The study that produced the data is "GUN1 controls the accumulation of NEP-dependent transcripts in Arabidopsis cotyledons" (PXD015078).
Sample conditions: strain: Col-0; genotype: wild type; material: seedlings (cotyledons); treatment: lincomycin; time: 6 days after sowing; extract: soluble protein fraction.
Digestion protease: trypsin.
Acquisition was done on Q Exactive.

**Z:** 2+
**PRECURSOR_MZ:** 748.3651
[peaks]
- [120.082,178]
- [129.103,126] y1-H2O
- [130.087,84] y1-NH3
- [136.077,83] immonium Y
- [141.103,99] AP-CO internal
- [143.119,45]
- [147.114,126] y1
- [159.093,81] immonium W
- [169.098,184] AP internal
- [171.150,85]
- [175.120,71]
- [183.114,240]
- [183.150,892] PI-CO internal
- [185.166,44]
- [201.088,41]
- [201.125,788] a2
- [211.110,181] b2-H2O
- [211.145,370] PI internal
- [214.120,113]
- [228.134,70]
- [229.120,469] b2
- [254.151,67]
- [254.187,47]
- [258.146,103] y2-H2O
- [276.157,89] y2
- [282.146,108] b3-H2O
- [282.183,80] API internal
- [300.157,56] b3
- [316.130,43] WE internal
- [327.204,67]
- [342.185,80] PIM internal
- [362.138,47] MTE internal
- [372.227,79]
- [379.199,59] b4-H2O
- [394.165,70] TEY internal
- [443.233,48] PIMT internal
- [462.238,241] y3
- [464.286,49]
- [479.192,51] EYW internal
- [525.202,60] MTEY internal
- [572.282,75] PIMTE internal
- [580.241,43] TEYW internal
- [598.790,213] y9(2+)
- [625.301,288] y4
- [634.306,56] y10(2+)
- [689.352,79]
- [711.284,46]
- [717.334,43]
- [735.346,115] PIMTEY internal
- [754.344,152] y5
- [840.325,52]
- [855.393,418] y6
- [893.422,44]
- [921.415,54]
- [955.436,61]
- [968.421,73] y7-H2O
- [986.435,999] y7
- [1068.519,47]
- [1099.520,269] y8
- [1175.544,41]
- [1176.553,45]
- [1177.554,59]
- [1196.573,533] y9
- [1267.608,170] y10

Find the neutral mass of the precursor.
Using (m/z − 1.00728) × 2, the mass is 1494.716 Da.

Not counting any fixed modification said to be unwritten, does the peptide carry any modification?
The answer is no.

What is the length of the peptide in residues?
Its length is 12 residues.

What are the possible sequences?
EVAPIMTEYWEK [near certain]

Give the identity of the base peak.
m/z 986.435 is y7: the last 7 residues (MTEYWEK), charge 1+.

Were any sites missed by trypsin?
Zero missed sites.

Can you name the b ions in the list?
b2 and b3.